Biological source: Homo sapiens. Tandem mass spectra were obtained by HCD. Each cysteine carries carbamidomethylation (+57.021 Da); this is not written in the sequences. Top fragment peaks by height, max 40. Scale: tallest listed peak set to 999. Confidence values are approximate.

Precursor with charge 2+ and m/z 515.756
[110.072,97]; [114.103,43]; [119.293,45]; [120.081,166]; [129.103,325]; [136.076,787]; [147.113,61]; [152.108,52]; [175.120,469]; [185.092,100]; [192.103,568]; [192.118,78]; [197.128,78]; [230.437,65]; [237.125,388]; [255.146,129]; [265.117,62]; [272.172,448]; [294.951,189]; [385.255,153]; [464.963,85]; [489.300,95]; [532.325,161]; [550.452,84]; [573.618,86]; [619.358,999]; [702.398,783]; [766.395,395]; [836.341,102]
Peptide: YTM[Oxidation]SFLPR
Probability correct: 0.99
Mods: oxidation on M3
Explained intensity: 70%
Backbone bonds with an ion: 6 of 7
Stretches of unproven order: Y1-T2
Assignments: 120.081 is Imm-F, 136.076 is Imm-Y, 175.120 is y(1), 237.125 is a(2), 255.146 is y(2)-NH3, 265.117 is b(2), 272.172 is y(2), 385.255 is y(3), 532.325 is y(4), 619.358 is y(5), 702.398 is y(6)-CH4SO, 766.395 is y(6)